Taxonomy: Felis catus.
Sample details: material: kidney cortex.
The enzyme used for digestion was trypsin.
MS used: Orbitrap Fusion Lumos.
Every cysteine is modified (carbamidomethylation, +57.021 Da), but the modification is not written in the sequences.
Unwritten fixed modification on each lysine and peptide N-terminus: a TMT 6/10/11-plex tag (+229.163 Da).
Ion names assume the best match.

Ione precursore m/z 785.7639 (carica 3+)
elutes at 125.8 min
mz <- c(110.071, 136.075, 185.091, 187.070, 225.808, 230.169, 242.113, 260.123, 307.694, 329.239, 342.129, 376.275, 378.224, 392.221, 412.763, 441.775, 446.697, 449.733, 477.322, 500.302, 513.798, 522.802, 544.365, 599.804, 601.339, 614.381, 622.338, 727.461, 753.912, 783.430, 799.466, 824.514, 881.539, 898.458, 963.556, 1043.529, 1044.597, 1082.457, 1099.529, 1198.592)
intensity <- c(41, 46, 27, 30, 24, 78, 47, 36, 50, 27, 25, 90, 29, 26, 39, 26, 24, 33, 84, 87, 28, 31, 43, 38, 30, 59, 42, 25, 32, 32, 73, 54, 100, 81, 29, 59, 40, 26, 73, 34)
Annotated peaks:
mz,ion
376.275,y1
477.322,y2
614.381,y3
307.694,y3^2
727.461,y4
824.514,y5
412.763,y5^2
881.539,y6
1044.597,y7
522.802,y7^2
329.239,b1
500.302,b3
783.430,b5
898.458,b6
1099.529,b8
1198.592,b9
513.798,y7-H2O^2
110.071,H immonium
136.075,Y immonium
230.169,cleaved tag
Candidate sequences:
1. VGNPWDSNVLYGPLHTK (0.99)
Precursor error: -3.8 ppm; Matched intensity: 61%; Cleavages seen: 13 of 16; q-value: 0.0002; Neutral mass: 2354.270 Da